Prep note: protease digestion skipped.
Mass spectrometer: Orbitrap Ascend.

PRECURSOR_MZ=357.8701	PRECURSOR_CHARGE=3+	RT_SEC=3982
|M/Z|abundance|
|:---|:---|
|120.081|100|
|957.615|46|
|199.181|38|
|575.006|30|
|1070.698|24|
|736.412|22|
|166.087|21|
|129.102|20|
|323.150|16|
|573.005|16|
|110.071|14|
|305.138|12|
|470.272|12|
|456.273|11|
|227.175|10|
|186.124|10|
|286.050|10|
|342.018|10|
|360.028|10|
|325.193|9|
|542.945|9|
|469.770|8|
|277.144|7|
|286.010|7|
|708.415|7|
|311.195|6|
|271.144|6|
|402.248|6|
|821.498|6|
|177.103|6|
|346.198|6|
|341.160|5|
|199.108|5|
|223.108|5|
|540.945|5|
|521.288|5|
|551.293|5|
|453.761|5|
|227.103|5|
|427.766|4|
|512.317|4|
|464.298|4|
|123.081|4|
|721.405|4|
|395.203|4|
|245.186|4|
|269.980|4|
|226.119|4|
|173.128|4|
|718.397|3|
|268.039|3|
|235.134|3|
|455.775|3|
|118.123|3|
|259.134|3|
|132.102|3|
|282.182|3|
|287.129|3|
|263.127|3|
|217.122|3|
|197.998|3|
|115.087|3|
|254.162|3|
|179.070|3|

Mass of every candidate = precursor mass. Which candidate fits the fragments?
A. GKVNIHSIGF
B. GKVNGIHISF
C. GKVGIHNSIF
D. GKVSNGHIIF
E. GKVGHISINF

A

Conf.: 99%
Fragment annotation: {"110.071": "immonium H", "120.081": "immonium F", "166.087": "y1", "186.124": "b2", "223.108": "y2", "325.193": "b6(2+)", "395.203": "int HSIG", "453.761": "b9(2+)", "512.317": "b5", "708.415": "a7", "718.397": "b7-18", "736.412": "b7"}